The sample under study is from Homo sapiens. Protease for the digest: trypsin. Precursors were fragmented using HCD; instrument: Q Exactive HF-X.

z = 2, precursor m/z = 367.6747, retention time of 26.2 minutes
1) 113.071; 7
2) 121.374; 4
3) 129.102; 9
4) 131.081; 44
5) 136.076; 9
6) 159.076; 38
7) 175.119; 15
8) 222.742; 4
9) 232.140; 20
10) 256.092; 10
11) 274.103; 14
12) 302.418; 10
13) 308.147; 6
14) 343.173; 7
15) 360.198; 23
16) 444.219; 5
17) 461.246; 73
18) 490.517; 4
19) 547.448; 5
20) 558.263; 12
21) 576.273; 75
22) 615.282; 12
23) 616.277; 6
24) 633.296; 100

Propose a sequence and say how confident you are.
{"TGDTQGR": "firm"}

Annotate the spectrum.
131.081 a2
159.076 b2
175.119 y1
232.140 y2
256.092 b3-H2O
274.103 b3
308.147 y6-H2O++
343.173 y3-NH3
360.198 y3
444.219 y4-NH3
461.246 y4
558.263 y5-H2O
576.273 y5
615.282 y6-H2O
633.296 y6

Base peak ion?
Ion y6 is the peak at m/z 633.296: the last 6 residues (GDTQGR), charge 1+.

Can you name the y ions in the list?
y1, y2, y3, y4, y5 and y6.

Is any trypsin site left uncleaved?
No, none.